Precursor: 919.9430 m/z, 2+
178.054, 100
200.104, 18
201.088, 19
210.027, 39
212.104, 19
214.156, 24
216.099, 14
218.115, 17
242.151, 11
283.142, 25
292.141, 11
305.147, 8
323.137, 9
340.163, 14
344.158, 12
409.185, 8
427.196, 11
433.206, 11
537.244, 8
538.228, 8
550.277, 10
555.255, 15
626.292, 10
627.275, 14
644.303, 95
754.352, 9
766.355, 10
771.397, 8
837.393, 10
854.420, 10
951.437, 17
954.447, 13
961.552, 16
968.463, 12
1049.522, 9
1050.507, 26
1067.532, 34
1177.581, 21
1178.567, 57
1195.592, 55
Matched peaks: {"y2 +QA": 218.115, "y3 +S": 305.147, "y5 +AG": 433.206, "y7 +PN": 644.303, "b2 +QI": 242.151, "b8": 854.420, "b9 +N": 968.463, "b10 +V": 1067.532, "b11 +Q": 1195.592, "y2-H2O": 200.104, "y2-NH3": 201.088, "y4-H2O": 344.158, "y7-H2O": 626.292, "y7-NH3": 627.275, "y8-H2O": 754.352, "b7-NH3": 766.355, "b8-NH3": 837.393, "b9-NH3": 951.437, "b10-H2O": 1049.522, "b10-NH3": 1050.507, "b11-H2O": 1177.581, "b11-NH3": 1178.567, "a2": 214.156, "int. PN": 212.104, "int. SQ": 216.099, "int. PNA": 283.142, "int. QPN": 340.163, "int. AEHA": 409.185, "int. PNAGS": 427.196, "int. PNAGSQ": 555.255}
Peptide matches:
1. QIFGAEHANVQPNAGSQA	0.90
Mods: none; Molecular formula: C78H119N25O27; Mass error: +0.4 ppm; Backbone bonds with an ion: 8 of 17; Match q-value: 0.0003; Protein match: Serine hydroxymethyltransferase (glyA, A0A2C9CE24); Taxon: Kuenenia stuttgartiensis; Termini: one end was not made by the enzyme

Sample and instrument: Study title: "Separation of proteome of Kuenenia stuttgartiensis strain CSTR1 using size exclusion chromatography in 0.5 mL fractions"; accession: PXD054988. The sample analysed here came from Candidatus Kuenenia stuttgartensis. The sample: run type: fraction series; strain: CSTR1; material: cell extract; extract: size exclusion fraction F17 (0.5 mL); fraction: F17. Proteins were subjected to digestion with trypsin. The instrument in this experiment was Orbitrap Fusion; ions were fragmented by HCD.